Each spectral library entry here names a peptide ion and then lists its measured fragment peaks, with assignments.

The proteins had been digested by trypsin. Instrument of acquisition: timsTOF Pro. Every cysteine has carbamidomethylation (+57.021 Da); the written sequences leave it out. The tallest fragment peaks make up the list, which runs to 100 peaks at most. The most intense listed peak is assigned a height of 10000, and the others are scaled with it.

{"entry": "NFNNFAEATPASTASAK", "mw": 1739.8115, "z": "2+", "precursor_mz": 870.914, "mass_to_charge": [255.079,305.181,359.133,361.147,366.692,386.142,387.129,456.155,457.224,473.184,478.272,490.204,497.229,515.244,522.156,524.240,561.232,564.298,572.315,575.231,592.251,593.250,601.216,603.214,604.271,604.760,608.694,609.277,619.257,620.247,632.715,634.276,637.272,646.260,656.179,656.779,662.748,663.318,674.253,674.312,688.304,689.259,691.286,696.352,699.865,707.714,719.755,729.336,731.842,732.388,759.315,764.281,771.287,772.836,791.351,797.827,803.308,805.306,805.386,809.352,809.378,812.344,819.063,820.323,830.324,833.436,837.350,839.426,841.821,843.841,844.895,847.288,851.838,853.388,861.340,861.916,862.432,862.840,863.373,875.355,891.367,904.470,908.389,974.398,991.413,1008.432,1015.502,1033.512,1035.712,1086.538,1104.552,1221.557,1251.617,1365.658,1479.699,1592.732,1723.784,1740.711,1741.806,1743.666], "rel": [243,250,432,261,243,343,243,307,279,539,257,853,243,293,300,293,411,307,332,1186,507,550,250,350,321,246,354,839,282,1528,257,268,3560,804,254,246,268,382,685,257,279,275,1311,300,243,246,296,300,254,10000,661,336,254,264,268,254,561,368,254,518,271,246,268,1825,414,3806,900,271,246,303,246,682,303,497,518,793,318,421,464,443,568,4722,254,646,607,857,893,2876,296,296,5864,418,1604,293,554,539,2179,932,3035,843], "annotation": ["","y3","b3-NH3","","","","","","","","","b4","","int PASTAS","","","","y6","","","","","","","","","","a5","b5-H2O","b5-NH3","","","b5","","","","","","","","","","b6-NH3","","","","","","y15-NH3²⁺","y8","","","","","","","","","","a7","","","","b7-NH3","","y9","b7","","","","","","","","","","","","","","b8-NH3","y10","b8","","","","y11-H2O","y11","","y12-H2O","y12","","y13","y14","y15","","","","",""]}
Reliability: 99%

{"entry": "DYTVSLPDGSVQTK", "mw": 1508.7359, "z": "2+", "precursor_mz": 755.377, "mass_to_charge": [251.100,270.144,279.096,288.155,334.136,334.149,336.115,355.228,359.189,362.133,380.145,428.290,432.159,433.206,438.198,448.203,449.159,461.201,475.287,479.210,486.300,487.305,499.212,502.259,505.246,512.207,527.213,530.221,540.259,544.239,548.232,551.237,562.249,562.318,563.288,566.244,584.267,600.317,607.825,615.350,619.341,632.312,633.324,643.309,644.296,650.301,661.316,664.344,667.305,674.355,683.286,685.311,686.324,696.335,703.329,726.334,734.334,734.367,736.366,746.360,748.351,757.318,777.378,795.394,802.409,813.406,825.438,831.418,831.448,833.387,836.912,882.501,897.433,904.376,904.442,905.459,922.496,944.501,944.532,962.488,969.535,1013.520,1031.533,1031.565,1037.544,1112.594,1130.606,1168.601,1194.594,1226.592,1231.638,1491.726,1508.751,1573.742,1905.916,1921.959,1973.030,2007.845,2247.142,2263.161], "rel": [600,147,372,156,273,195,353,286,196,2086,1054,143,187,398,228,129,199,1017,139,621,188,428,138,304,131,147,129,454,149,873,1164,219,707,207,285,564,238,139,137,355,1236,125,242,624,212,186,892,180,233,207,130,143,278,172,140,199,161,202,172,274,161,249,182,389,161,465,234,10000,170,155,264,1096,219,133,220,172,218,988,155,162,348,311,2802,163,134,123,496,211,203,247,143,852,2156,164,329,402,427,217,294,3059], "annotation": ["a2","int TVS-H2O","b2","int TVS","","","","","y3-NH3","b3-H2O","b3","","","","","","","b4-H2O","y4","b4","","","","","","","","","","","b5-H2O","","","y5","","b5","int PDGSVQ","","","","y6","","","","","","b6-H2O","","","","","","","","","","","y7","","","","","","","","y8-H2O","","y8","","","","","","","","","","y9","","","","y10-H2O","y10","","","y11-H2O","y11","","","","y12","","","","","","","","",""]}
Reliability: 99%

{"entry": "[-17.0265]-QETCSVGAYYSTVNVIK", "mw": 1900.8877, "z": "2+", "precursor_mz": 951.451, "mass_to_charge": [260.196,323.132,341.143,341.154,342.130,359.154,369.147,393.139,393.153,404.168,405.165,411.149,415.239,433.218,444.191,450.185,456.150,460.163,462.162,463.159,473.305,474.164,480.173,481.248,484.147,484.218,485.263,498.181,501.271,502.158,505.199,528.244,551.243,560.232,561.198,571.182,572.376,575.283,576.240,579.242,579.259,589.193,610.268,616.225,624.239,624.266,636.259,637.271,638.255,642.253,646.318,651.345,652.239,654.271,657.352,660.263,664.330,670.249,673.423,688.260,701.375,706.307,711.315,723.350,726.382,727.265,732.849,736.357,743.426,745.280,760.453,762.465,781.393,796.376,798.320,799.306,816.315,827.396,836.400,856.391,890.389,923.519,926.525,928.999,933.438,957.466,979.376,1000.458,1068.555,1086.584,1088.614,1157.622,1209.996,1214.642,1218.644,1313.701,1401.734,1412.585,1542.746,1662.824], "rel": [494,195,774,320,1621,1256,273,291,221,192,464,479,195,265,192,251,601,240,313,284,1570,943,6826,254,1263,210,214,2178,228,3611,306,221,328,291,693,4089,932,214,265,409,357,2598,284,217,199,221,210,357,332,888,265,195,243,1154,394,707,203,6455,1935,973,431,232,380,265,295,682,210,228,221,5923,3877,505,579,471,217,519,3989,494,306,214,192,4219,217,192,435,225,1105,225,497,5249,453,1187,232,10000,298,693,225,206,553,656], "annotation": ["y2","","","","b3","","","","","","","","","","","","","","","","y4","a4","","","b4-H2O","","","","","b4","","","","","a5","b5-H2O","y5","","","","","b5","","","","","","","","","","","","","y12²⁺","a6","","b6-H2O","y6","b6","","","","","","b7-H2O","","","y7-NH3","b7","y7","","","","b8-H2O","","b8","","","","","y8","","","","","b9","","y9-H2O","y9","","y10","","y11","","y12","","b13-NH3","y14-H2O",""]}
Reliability: 99%

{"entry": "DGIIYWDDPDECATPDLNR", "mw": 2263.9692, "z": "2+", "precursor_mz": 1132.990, "mass_to_charge": [286.136,286.168,289.164,399.222,402.245,421.199,431.191,436.136,444.277,449.200,463.234,465.172,476.149,514.286,516.248,532.271,534.291,540.280,562.285,580.205,587.240,614.324,614.360,616.346,617.324,635.283,638.392,715.371,720.371,748.363,785.746,786.407,820.848,824.948,852.347,852.853,863.396,868.224,889.359,893.705,902.449,909.904,928.429,934.383,934.790,943.351,978.422,979.422,982.420,990.423,1018.375,1039.957,1075.971,1082.043,1085.460,1086.523,1111.541,1123.436,1287.556,1287.607,1288.572,1402.596,1517.624,1550.605,1652.668,1703.712,1979.842,2228.952,2246.959,2263.865,2264.971,2266.084], "rel": [548,130,306,601,147,123,109,132,101,266,117,128,107,130,215,168,146,103,1214,327,115,3618,109,109,103,134,101,1467,299,998,168,391,115,115,103,343,347,126,115,138,109,115,272,389,109,115,146,586,128,337,103,109,128,105,115,153,138,111,416,103,693,431,337,163,153,130,532,266,1243,509,10000,2625], "annotation": ["b3","","y2","b4","y3","","","","","","int IYW","int YWD","","","","","a5","","b5","int YWDD","y10-NH3²⁺","y5","","","","y11-H2O²⁺","","y6","a6","b6","","y7","","","y14²⁺","","b7","","","","","","y8-H2O","","","","b8","","","y16²⁺","","","","","","","","","y11","","","y12","y13","b13","","y14","y16","","","","precursor",""]}
Reliability: 99%

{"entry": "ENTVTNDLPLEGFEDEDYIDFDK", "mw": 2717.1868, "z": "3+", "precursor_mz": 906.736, "mass_to_charge": [262.140,312.190,340.185,345.141,376.148,397.205,409.213,416.214,426.199,430.186,444.209,449.168,516.279,524.234,528.742,543.288,545.254,553.293,607.180,622.765,630.860,633.306,634.294,637.314,642.305,644.764,654.326,673.319,675.222,708.291,718.300,734.857,739.285,742.319,746.809,747.300,753.415,756.306,774.323,775.368,783.395,788.341,790.322,800.379,800.849,811.330,813.096,823.385,824.376,826.357,833.362,844.343,851.377,852.362,852.394,854.452,859.417,868.363,869.387,880.082,887.406,895.062,897.419,898.688,901.401,908.389,908.772,915.411,936.455,955.006,966.444,984.462,993.813,1032.410,1033.422,1044.449,1097.547,1132.511,1149.083,1159.479,1195.468,1204.257,1226.581,1270.509,1283.604,1283.618,1288.522,1417.585,1423.594,1435.594,1474.604,1493.619,1831.785,1913.665,1944.890,2256.965,2274.979,2353.959,2416.116,2717.078], "rel": [625,585,1115,804,435,1433,486,735,1356,303,1287,318,739,4749,289,482,706,303,336,300,282,362,377,1327,611,457,336,1093,282,515,1272,311,603,450,1481,925,285,1323,2498,373,698,859,380,1353,472,548,289,1192,947,421,482,282,1290,1075,760,395,757,325,6289,285,4153,622,482,296,285,559,293,1616,377,344,570,2205,311,311,567,1744,786,318,293,3992,300,369,1385,826,1422,581,1898,589,285,2333,537,1192,10000,457,1283,717,889,563,771,1057], "annotation": ["y2","","int PLE","b3","","int PLEG","y3","a4","b4-H2O","","b4","int GFED","","y4","","","b5","","","","","","","y5","","y10²⁺","","int PLEGFE","","","y11²⁺","","","","y12²⁺","","","b7-H2O","b7","","","","","y6","","y13²⁺","","","","","","","","","","","a8","","b8-H2O","","b8","","","","","","","y7","","","b9-H2O","b9","","","","y8","b10","","","y9","","","b11","y10-H2O","","b12","y10","y11-H2O","","y11","y12-H2O","","y15","","y16","y19-H2O","y19","","",""]}
Reliability: 99%